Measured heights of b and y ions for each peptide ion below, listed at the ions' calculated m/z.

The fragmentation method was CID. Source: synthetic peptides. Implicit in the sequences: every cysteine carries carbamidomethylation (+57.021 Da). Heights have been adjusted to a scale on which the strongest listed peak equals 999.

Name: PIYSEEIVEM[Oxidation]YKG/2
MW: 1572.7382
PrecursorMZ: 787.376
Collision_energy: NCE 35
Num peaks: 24
367.198 143 y3
374.207 143 b3
428.218 36 y7²⁺
461.239 71 b4
514.233 339 y4
557.260 36 y9²⁺
590.282 178 b5
600.776 36 y10²⁺
643.276 981 y5
682.308 125 y11²⁺
719.325 553 b6
738.850 71 y12²⁺
742.344 999 y6
749.860 196 b12²⁺
832.409 482 b7
855.428 553 y7
931.477 553 b8
984.471 500 y8
1060.520 321 b9
1113.513 375 y9
1200.545 714 y10
1207.555 339 b10
1363.609 500 y11
1370.618 482 b11

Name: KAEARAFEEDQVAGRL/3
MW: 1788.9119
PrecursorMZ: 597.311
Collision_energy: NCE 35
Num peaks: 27
329.182 10 b3
345.224 70 y3
379.711 20 y7²⁺
416.262 280 y4
444.233 40 y8²⁺
452.238 30 b8²⁺
508.754 50 y9²⁺
515.330 190 y5
516.759 50 b9²⁺
556.320 10 b5
574.273 300 b10²⁺
582.288 20 y10²⁺
627.357 10 b6
638.302 120 b11²⁺
643.389 170 y6
687.836 150 b12²⁺
695.857 20 y12²⁺
723.355 50 b13²⁺
731.376 150 y13²⁺
758.416 70 y7
795.897 330 y14²⁺
829.916 20 b15²⁺
831.416 999 y15²⁺
887.458 30 y8
903.468 10 b8
1016.501 20 y9
1147.538 10 b10

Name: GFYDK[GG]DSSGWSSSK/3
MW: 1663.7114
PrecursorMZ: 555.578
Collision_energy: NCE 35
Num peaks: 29
205.097 110 b2
297.648 10 y5²⁺
321.177 20 y3
326.158 10 y6²⁺
363.166 10 b5²⁺
368.160 40 b3
369.674 30 y7²⁺
408.209 110 y4
413.190 40 y8²⁺
420.680 30 b6²⁺
464.196 60 b7²⁺
470.704 30 y9²⁺
483.187 50 b4
507.712 80 b8²⁺
536.223 100 b9²⁺
591.773 100 y10²⁺
594.288 100 y5
629.262 60 b10²⁺
649.286 220 y11²⁺
651.310 170 y6
672.778 30 b11²⁺
725.325 30 b5
730.818 999 y12²⁺
738.342 70 y7
759.810 10 b13²⁺
825.374 20 y8
840.352 30 b6
927.384 20 b7
940.401 10 y9

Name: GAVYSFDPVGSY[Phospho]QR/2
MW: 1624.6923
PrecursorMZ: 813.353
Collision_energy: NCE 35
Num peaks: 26
303.178 20 y2
391.198 50 b4
443.695 100 y7²⁺
478.230 80 b5
546.207 120 y3
574.742 30 y9²⁺
618.258 30 y10²⁺
625.298 120 b6
633.239 100 y4
690.261 609 y5
699.790 589 y11²⁺
740.325 380 b7
749.324 140 y12²⁺
784.843 50 y13²⁺
789.329 70 y6
837.378 10 b8
886.382 999 y7
936.446 350 b9
993.468 60 b10
1001.409 509 y8
1080.500 70 b11
1148.477 270 y9
1235.509 380 y10
1323.529 20 b12
1398.573 50 y11
1451.588 30 b13

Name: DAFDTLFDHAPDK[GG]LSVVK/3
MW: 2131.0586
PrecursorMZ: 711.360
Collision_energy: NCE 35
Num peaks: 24
334.140 30 b3
432.282 20 y4
449.167 30 b4
500.295 30 y8²⁺
535.814 30 y9²⁺
545.366 10 y5
550.214 50 b5
604.343 80 y10²⁺
615.775 10 b11²⁺
661.857 70 y11²⁺
663.298 60 b6
673.288 50 b12²⁺
735.391 230 y12²⁺
787.504 20 y6
791.933 160 y13²⁺
810.367 10 b7
842.457 599 y14²⁺
850.899 10 b14²⁺
899.970 999 y15²⁺
902.531 10 y7
993.484 20 b17²⁺
999.583 50 y8
1070.620 10 y9
1133.490 20 b10

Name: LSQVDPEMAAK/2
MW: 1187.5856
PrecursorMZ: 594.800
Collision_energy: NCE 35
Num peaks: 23
201.123 100 b2
218.150 67 y2
275.139 33 y5²⁺
289.187 133 y3
323.665 133 y6²⁺
329.182 200 b3
381.179 33 y7²⁺
420.228 100 y4
428.250 366 b4
494.742 733 y9²⁺
538.258 533 y10²⁺
543.277 633 b5
549.270 100 y5
640.330 33 b6
646.323 766 y6
761.350 999 y7
769.373 67 b7
860.418 766 y8
900.413 100 b8
971.450 200 b9
988.477 166 y9
1042.487 400 b10
1075.509 67 y10

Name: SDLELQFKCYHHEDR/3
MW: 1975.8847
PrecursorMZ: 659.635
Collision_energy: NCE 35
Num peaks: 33
203.066 10 b2
278.627 60 y4²⁺
290.146 110 y2
316.150 60 b3
347.157 30 y5²⁺
419.188 60 y3
428.688 20 y6²⁺
445.193 80 b4
508.704 90 y7²⁺
556.247 230 y4
558.277 60 b5
561.268 999 b9²⁺
572.751 90 y8²⁺
642.800 210 b10²⁺
646.285 360 y9²⁺
686.336 20 b6
693.306 120 y5
710.315 180 y10²⁺
711.330 110 b11²⁺
766.857 729 y11²⁺
779.859 30 b12²⁺
831.378 450 y12²⁺
833.404 40 b7
844.380 200 b13²⁺
856.370 50 y6
887.920 280 y13²⁺
901.894 230 b14²⁺
945.434 40 y14²⁺
1016.400 60 y7
1121.530 290 b9
1144.495 20 y8
1284.593 20 b10
1421.652 20 b11

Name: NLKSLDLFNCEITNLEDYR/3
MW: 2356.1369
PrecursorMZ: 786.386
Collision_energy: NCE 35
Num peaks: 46
227.108 20 y3²⁺
228.134 10 b2
291.630 10 y4²⁺
338.182 509 y2
356.229 110 b3
392.732 20 b7²⁺
405.193 30 y6²⁺
443.261 70 b4
453.209 310 y3
455.717 130 y7²⁺
466.266 50 b8²⁺
512.259 30 y8²⁺
523.287 70 b9²⁺
556.345 110 b5
576.780 60 y9²⁺
582.252 709 y4
603.303 230 b10²⁺
656.796 230 y10²⁺
667.824 220 b11²⁺
671.372 200 b6
695.336 519 y5
713.817 350 y11²⁺
724.366 769 b12²⁺
774.890 330 b13²⁺
809.379 579 y6
831.911 150 b14²⁺
843.893 60 y13²⁺
888.453 579 b15²⁺
901.407 70 y14²⁺
910.427 999 y7
931.525 380 b8
952.975 270 b16²⁺
957.949 60 y15²⁺
1001.465 180 y16²⁺
1010.488 509 b17²⁺
1023.511 320 y8
1045.568 130 b9
1065.512 30 y17²⁺
1092.020 220 b18²⁺
1122.054 30 y18²⁺
1152.553 160 y9
1205.598 70 b10
1312.584 50 y10
1334.641 70 b11
1426.627 30 y11
1447.725 20 b12

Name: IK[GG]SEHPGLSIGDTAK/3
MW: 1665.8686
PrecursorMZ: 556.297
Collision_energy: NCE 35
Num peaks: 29
319.198 120 y3
355.185 80 b5²⁺
356.229 60 b2
403.711 20 b6²⁺
432.222 80 b7²⁺
434.225 10 y4
443.261 20 b3
479.764 999 y10²⁺
488.764 100 b8²⁺
491.246 120 y5
532.280 70 b9²⁺
548.293 60 y11²⁺
572.304 30 b4
588.822 50 b10²⁺
604.330 110 y6
612.815 10 y12²⁺
617.333 20 b11²⁺
656.331 400 y13²⁺
674.846 120 b12²⁺
691.362 290 y7
709.363 619 b5
725.370 40 b13²⁺
760.889 60 b14²⁺
777.400 190 y14²⁺
804.446 100 y8
806.416 10 b6
861.468 100 y9
863.437 20 b7
958.520 110 y10

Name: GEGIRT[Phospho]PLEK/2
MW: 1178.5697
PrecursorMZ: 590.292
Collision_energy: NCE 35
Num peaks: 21
187.071 10 b2
244.093 30 b3
276.155 100 y2
357.177 10 b4
389.239 30 y3
412.207 30 y6²⁺
452.718 20 b8²⁺
468.749 110 y7²⁺
486.292 999 y4
497.260 490 y8²⁺
513.278 80 b5
517.239 20 b9²⁺
561.781 50 y9²⁺
667.306 20 y5
694.292 370 b6
791.345 10 b7
823.407 50 y6
904.429 140 b8
936.491 80 y7
993.513 20 y8
1033.471 200 b9